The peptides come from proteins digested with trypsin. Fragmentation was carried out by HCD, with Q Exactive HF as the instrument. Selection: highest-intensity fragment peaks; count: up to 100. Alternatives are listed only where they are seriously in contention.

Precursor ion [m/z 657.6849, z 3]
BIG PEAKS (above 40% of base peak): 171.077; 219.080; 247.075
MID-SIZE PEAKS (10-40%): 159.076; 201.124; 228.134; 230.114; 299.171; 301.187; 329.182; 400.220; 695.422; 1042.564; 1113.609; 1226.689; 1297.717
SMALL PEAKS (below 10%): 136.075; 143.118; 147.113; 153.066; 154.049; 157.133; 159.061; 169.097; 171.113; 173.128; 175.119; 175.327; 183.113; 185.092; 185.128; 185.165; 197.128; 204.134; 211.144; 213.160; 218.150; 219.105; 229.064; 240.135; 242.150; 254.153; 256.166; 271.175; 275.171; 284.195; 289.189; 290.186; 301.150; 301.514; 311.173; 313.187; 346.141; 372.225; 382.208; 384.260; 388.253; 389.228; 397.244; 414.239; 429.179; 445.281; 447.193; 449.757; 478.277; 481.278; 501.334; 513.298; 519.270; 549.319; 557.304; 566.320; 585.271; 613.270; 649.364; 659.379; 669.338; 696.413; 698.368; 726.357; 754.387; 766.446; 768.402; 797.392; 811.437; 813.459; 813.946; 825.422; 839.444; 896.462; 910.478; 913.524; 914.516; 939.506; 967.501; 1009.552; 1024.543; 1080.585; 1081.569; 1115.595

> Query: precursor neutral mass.
1970.033 Da, calculated as (m/z − 1.00728) × 3.

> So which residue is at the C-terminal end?
The residue is lysine (K).

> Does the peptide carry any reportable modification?
Yes. To report: carbamidomethylation on H14.

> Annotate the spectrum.
| m/z | ion |
|---|---|
| 219.080 | a2 |
| 247.075 | b2 |
| 230.114 | int(TGA) |
| 1113.609 | y10 |
| 159.076 | int(TG) |
| 228.134 | int(GAV) |
| 329.182 | int(VTGA) |
| 1226.689 | y11 |
| 1297.717 | y12 |
| 1042.564 | y9 |
| 201.124 | y2-NH3 |
| 299.171 | int(GAVA) |
| 695.422 | y6 |
| 289.189 | y3 |
| 346.141 | b3 |
| 913.524 | y8 |
| 218.150 | y2 |
| 147.113 | y1 |
| 143.118 | int(AV-CO) |
| 766.446 | y7 |
| 157.133 | int(AL-CO) |
| 242.150 | int(AVA) |
| 171.113 | int(AV) |
| 185.128 | int(AL) |
| 388.253 | y4 |
| 1024.543 | y9-H2O |
| 813.459 | y16²⁺ |
| 649.364 | y12²⁺ |
| 185.165 | int(IV-CO) |
| 229.064 | b2-H2O |
| 557.304 | y10²⁺ |
| 213.160 | int(IV) |
| 501.334 | y5 |
| 256.166 | int(ALA) |
| 271.175 | y3-H2O |
| 284.195 | int(VAL) |
| 478.277 | int(AH(+57.02)IV) |
| 447.193 | b4 |
| 429.179 | b4-H2O |

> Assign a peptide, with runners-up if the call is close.
DMVTGAVALAEFAH(+57.02)IVAAK, very likely, 90%

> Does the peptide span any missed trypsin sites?
The peptide contains none.

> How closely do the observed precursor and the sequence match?
Calculated m/z: 657.6838; error: +1.7 ppm.

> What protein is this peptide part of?
Fructose-bisphosphate aldolase (fbaA, A0ABY6I8X1), residues 67 to 85.

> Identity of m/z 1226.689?
Ion: y11. m/z: 1226.689. Corresponds to the last 11 residues (LAEFAHIVAAK), charge 1+.